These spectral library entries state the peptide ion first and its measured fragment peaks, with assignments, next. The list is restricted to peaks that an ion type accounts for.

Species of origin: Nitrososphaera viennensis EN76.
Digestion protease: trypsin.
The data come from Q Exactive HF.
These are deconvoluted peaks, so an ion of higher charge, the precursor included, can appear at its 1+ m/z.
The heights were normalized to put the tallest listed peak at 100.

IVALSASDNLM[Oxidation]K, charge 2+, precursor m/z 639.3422
  (129.102 6%) = y1-H2O
  (147.113 5%) = y1
  (157.133 14%) = internal AL-CO
  (171.112 5%) = internal VA
  (185.128 9%) = internal AL
  (185.165 100%) = a2
  (201.124 3%) = internal LS
  (213.160 77%) = b2
  (228.135 2%) = internal NL
  (254.150 4%) = internal ALS-H2O
  (272.160 4%) = internal ALS
  (284.197 65%) = b3
  (294.148 8%) = y2
  (407.232 5%) = y3
  (457.277 5%) = y4-CH4SO
  (504.252 3%) = y4-NH3
  (521.275 8%) = y4
  (572.304 4%) = y5-CH4SO
  (636.303 5%) = y5
  (659.337 5%) = y6-CH4SO
  (723.332 14%) = y6
  (730.370 6%) = y7-CH4SO
  (794.370 19%) = y7
  (817.403 34%) = y8-CH4SO
  (881.402 62%) = y8
  (930.486 9%) = y9-CH4SO
  (994.484 20%) = y9
  (1001.527 37%) = y10-CH4SO
  (1047.519 3%) = y10-H2O
  (1065.522 51%) = y10
Reliability: very high

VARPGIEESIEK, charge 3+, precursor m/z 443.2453
  (102.055 24%) = E immonium
  (129.102 20%) = y1-H2O
  (130.086 9%) = y1-NH3
  (143.118 8%) = a2
  (147.113 21%) = y1
  (155.081 2%) = internal PG
  (171.113 4%) = b2
  (215.139 6%) = internal IE-CO
  (217.082 2%) = internal ES
  (228.145 7%) = internal AR
  (231.098 2%) = internal EE-CO
  (243.134 2%) = internal IE
  (258.145 14%) = y2-H2O
  (259.092 3%) = internal EE
  (276.156 17%) = y2
  (327.214 6%) = b3
  (362.211 6%) = b7^2+
  (389.240 5%) = y3
  (476.271 21%) = y4
  (481.289 43%) = b5
  (566.377 38%) = a6
  (579.314 9%) = y10^2+
  (587.303 6%) = y5-H2O
  (594.372 25%) = b6
  (605.313 30%) = y5
  (605.825 10%) = y11-H2O^2+
  (716.346 4%) = y6-H2O
  (723.413 8%) = b7
  (734.357 17%) = y6
  (1001.517 8%) = y9
  (1228.653 100%) = y11
Reliability: very high

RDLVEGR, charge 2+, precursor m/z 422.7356
  (72.081 4%) = V immonium
  (86.097 2%) = L/I immonium
  (102.055 1%) = E immonium
  (112.087 3%) = R-NH3 immonium
  (157.108 1%) = y1-H2O
  (158.092 2%) = y1-NH3
  (175.119 4%) = y1
  (215.113 1%) = y2-NH3
  (232.140 12%) = y2
  (272.135 2%) = b2
  (385.219 1%) = b3
  (413.731 1%) = prec-H2O^2+
  (484.286 3%) = b4
  (573.335 4%) = y5
  (585.335 2%) = a5
  (596.304 1%) = b5-NH3
  (613.330 7%) = b5
  (670.347 3%) = b6
  (688.361 4%) = y6
  (844.462 100%) = prec
Reliability: very high

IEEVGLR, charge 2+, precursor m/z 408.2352
  (72.081 4%) = V immonium
  (84.045 4%) = E-H2O immonium
  (86.097 100%) = L/I immonium
  (102.055 4%) = E immonium
  (158.092 2%) = y1-NH3
  (175.119 10%) = y1
  (201.123 4%) = internal EV-CO
  (211.108 2%) = internal EV-H2O
  (215.139 27%) = a2
  (225.124 1%) = b2-H2O
  (229.118 1%) = internal EV
  (241.082 1%) = internal EE-H2O
  (243.134 14%) = b2
  (259.093 1%) = internal EE
  (328.197 3%) = y3-NH3
  (345.224 11%) = y3
  (372.176 2%) = b3
  (444.292 15%) = y4
  (555.324 4%) = y5-H2O
  (573.335 44%) = y5
  (684.365 4%) = y6-H2O
  (702.377 33%) = y6
Reliability: very high

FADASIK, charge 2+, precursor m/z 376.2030
  (60.045 56%) = S immonium
  (84.081 11%) = K-NH3 immonium
  (86.097 15%) = L/I immonium
  (88.040 2%) = D immonium
  (101.107 1%) = K immonium
  (120.081 100%) = F immonium
  (129.102 21%) = y1-H2O
  (130.086 12%) = y1-NH3
  (147.113 32%) = y1
  (191.118 23%) = a2
  (201.123 3%) = y4-NH3^2+
  (219.113 6%) = b2
  (258.144 13%) = y5-H2O^2+
  (260.196 6%) = y2
  (274.103 6%) = internal DAS
  (418.265 9%) = y4
  (533.293 24%) = y5
  (586.319 2%) = y6-H2O
  (604.329 26%) = y6
Reliability: very high